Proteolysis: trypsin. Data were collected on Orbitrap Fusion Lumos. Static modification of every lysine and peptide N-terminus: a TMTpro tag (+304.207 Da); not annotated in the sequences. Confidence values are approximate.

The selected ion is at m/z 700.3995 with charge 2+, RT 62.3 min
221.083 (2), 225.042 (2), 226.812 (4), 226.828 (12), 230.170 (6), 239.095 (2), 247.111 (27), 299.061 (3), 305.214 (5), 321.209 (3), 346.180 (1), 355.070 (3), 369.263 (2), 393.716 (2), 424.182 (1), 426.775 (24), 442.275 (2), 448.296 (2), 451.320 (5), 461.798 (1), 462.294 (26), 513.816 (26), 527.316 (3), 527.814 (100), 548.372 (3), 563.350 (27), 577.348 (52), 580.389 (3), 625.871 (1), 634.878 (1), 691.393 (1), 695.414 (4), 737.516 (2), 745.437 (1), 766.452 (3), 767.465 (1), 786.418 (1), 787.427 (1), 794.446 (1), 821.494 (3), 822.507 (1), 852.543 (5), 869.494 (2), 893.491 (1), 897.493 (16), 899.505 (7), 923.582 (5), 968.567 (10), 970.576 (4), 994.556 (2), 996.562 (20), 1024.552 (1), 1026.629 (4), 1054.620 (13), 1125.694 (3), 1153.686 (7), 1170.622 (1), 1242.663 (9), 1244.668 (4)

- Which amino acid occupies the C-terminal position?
  M (methionine).

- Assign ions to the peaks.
  247.111 [y2], 305.214 [intact tag], 346.180 [y3], 527.814 [b4²⁺], 577.348 [b5²⁺], 625.871 [b6²⁺], 691.393 [prec-H2O²⁺], 737.516 [b1], 852.543 [b2], 923.582 [b3], 1026.629 [a4], 1054.620 [b4], 1125.694 [a5], 1153.686 [b5]

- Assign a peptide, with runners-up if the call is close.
  * KDAMVPM	0.99